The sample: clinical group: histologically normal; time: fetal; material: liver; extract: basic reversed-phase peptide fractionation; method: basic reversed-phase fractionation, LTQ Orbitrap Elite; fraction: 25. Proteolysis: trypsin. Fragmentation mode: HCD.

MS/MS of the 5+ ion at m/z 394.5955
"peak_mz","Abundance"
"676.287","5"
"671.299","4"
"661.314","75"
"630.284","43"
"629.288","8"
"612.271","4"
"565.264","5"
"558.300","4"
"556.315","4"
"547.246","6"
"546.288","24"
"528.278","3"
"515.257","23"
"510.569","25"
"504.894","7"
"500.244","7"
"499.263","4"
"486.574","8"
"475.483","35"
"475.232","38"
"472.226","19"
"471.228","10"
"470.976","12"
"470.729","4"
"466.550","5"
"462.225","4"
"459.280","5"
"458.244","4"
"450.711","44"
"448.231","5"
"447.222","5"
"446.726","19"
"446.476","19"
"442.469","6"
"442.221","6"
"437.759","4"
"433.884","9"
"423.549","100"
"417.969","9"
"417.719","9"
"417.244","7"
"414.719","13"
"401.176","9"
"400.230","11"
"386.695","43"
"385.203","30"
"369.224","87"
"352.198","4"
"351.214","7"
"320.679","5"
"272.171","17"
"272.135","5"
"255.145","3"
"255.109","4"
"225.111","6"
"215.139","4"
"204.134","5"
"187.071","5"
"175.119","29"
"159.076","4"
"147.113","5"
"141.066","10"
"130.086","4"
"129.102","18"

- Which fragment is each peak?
  m/z 175.119: y1
m/z 272.171: y2
m/z 369.224: y3
m/z 320.679: y5(2+)
m/z 385.203: y6(2+)
m/z 423.549: y10(3+)
m/z 187.071: b2
m/z 255.145: y2-NH3
m/z 351.214: y3-H2O
m/z 352.198: y3-NH3
m/z 159.076: a2
m/z 400.230: int(DRK)
m/z 401.176: int(ERD)
m/z 500.244: int(DRVE)
m/z 515.257: int(DDRK)

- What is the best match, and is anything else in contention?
  #1 ADDRKDDRVEERDPPR (confident)

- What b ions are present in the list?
  b2.